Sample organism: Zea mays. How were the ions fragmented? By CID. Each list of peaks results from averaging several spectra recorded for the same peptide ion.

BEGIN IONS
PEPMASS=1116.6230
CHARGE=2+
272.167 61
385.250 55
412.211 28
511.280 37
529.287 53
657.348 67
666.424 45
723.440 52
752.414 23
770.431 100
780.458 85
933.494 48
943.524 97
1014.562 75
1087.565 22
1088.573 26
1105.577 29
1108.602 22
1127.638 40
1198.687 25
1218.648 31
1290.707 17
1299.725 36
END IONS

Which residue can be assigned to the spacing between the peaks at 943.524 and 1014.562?
Subtraction gives 71.038, which matches the residue mass of alanine (A) (71.037).

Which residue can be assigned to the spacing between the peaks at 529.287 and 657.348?
Measured gap 128.061 versus residue mass 128.059: a match to glutamine (Q).

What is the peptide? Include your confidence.
SGATLVQLYTALAYGGPALIPR
P(correct): 0.99

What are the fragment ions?
272.167 y2, 385.250 y3, 412.211 b5-18, 511.280 b6-18, 529.287 b6, 657.348 b7, 666.424 y6, 723.440 y7, 752.414 b8-18, 770.431 b8, 780.458 y8, 933.494 b9, 943.524 y9, 1014.562 y10, 1087.565 b11-18, 1088.573 b11-18 M+1, 1105.577 b11, 1127.638 y11, 1198.687 y12, 1218.648 b12, 1299.725 y13

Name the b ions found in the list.
b6, b7, b8, b9, b11 and b12.

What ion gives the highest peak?
The peak at m/z 770.431 is b8: the first 8 residues (SGATLVQL), charge 1+.

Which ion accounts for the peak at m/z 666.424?
mz=666.424; ion=y6; description=the last 6 residues (PALIPR), charge 1+

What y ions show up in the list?
y2, y3, y6, y7, y8, y9, y10, y11, y12 and y13.